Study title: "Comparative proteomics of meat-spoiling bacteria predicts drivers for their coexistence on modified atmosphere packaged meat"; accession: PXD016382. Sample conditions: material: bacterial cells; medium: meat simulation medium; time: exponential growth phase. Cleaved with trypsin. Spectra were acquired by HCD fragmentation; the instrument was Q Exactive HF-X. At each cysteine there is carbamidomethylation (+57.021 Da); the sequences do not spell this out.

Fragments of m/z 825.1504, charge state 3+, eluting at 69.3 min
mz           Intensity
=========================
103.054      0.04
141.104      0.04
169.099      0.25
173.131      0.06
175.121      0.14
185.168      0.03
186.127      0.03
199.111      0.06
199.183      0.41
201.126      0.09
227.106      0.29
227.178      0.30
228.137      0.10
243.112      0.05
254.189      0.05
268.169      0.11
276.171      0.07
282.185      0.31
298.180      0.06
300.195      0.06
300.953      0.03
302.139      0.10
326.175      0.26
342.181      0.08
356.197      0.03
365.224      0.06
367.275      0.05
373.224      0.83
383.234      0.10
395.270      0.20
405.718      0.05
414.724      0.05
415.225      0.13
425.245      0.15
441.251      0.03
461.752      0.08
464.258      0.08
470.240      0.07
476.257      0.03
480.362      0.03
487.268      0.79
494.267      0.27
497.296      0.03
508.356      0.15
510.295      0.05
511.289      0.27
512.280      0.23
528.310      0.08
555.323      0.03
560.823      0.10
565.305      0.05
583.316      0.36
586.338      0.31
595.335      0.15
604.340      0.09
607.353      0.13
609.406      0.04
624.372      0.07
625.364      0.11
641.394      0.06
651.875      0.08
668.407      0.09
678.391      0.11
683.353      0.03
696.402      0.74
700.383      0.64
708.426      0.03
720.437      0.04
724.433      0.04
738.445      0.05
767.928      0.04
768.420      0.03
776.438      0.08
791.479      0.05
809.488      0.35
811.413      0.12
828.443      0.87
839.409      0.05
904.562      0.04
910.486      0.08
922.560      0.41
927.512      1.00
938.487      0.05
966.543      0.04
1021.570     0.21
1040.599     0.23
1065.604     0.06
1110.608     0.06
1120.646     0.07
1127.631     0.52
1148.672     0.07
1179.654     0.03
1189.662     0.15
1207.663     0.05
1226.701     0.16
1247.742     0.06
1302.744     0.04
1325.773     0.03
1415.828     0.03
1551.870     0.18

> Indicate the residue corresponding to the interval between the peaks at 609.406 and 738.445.
They sit 129.039 apart, and that matches glutamate (E) (residue mass 129.043).

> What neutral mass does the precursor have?
Using (m/z − 1.00728) × 3, the mass is 2472.429 Da.

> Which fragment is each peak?
141.104	internal-PA-CO
169.099	internal-PA
173.131	internal-SI-CO
175.121	y1+
199.111	internal-PT
199.183	a2+
201.126	internal-SI
227.106	internal-PE
227.178	b2+
228.137	internal-VQ
243.112	internal-QN
276.171	y2+
282.185	internal-LPA
300.195	internal-VSI
302.139	internal-TEA
326.175	internal-PEV
342.181	y6-NH3++
356.197	y3-NH3+
367.275	a4+
373.224	y3+
383.234	internal-PAIT
395.270	b4+
405.718	y7-H2O++
414.724	y7++
415.225	internal-AITE
425.245	internal-PEVV
441.251	internal-VQNV
464.258	y8++
470.240	y4-NH3+
480.362	a5+
487.268	y4+
508.356	b5+
512.280	internal-PAITE
583.316	internal-PAITEA
586.338	y5+
609.406	b6+
625.364	internal-PEVVSI
683.353	y6-NH3+
700.383	y6+
720.437	b7-H2O+
738.445	b7+
767.928	y14-NH3++
776.438	y14++
791.479	b8-H2O+
809.488	b8+
811.413	y7-NH3+
828.443	y7+
904.562	b9-H2O+
910.486	y8-NH3+
927.512	y8+
1040.599	y9+
1110.608	y10-NH3+
1127.631	y10+
1148.672	b11+
1226.701	y11+
1247.742	b12+
1325.773	y12+
1415.828	b14-H2O+
1551.870	y14+

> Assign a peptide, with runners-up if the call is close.
ILPAITEALPEVVSIVQNVNPTR (confidence 99%)